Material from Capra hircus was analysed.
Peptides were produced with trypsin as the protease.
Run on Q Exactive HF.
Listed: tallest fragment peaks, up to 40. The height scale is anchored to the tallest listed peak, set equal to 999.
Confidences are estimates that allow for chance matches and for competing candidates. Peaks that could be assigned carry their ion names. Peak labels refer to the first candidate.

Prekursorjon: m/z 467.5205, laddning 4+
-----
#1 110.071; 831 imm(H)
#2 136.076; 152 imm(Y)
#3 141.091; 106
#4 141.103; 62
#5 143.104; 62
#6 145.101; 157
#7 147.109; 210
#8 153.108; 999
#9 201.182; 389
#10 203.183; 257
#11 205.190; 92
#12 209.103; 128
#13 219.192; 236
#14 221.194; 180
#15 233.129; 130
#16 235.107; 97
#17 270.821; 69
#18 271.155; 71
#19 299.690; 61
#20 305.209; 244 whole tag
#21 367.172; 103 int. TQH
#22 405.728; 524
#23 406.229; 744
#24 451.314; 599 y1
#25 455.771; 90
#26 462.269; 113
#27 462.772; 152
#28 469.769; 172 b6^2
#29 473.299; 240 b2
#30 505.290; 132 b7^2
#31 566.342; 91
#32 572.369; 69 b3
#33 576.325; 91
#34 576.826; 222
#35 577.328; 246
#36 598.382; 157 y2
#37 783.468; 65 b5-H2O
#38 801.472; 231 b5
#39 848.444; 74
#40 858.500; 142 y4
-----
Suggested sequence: (+304.21)-PAVTQHAPYFK(+304.21)
Certainty: 0.99
PTMs: an iTRAQ 8-plex tag on the N-terminus and an iTRAQ 8-plex tag on K11; Chemical formula: C74[13C]14H135N21[15N]2O21; Precursor mass error: -4.5 ppm; Cleavages seen: 7 of 10; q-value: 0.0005; Measured neutral mass: 1866.053 Da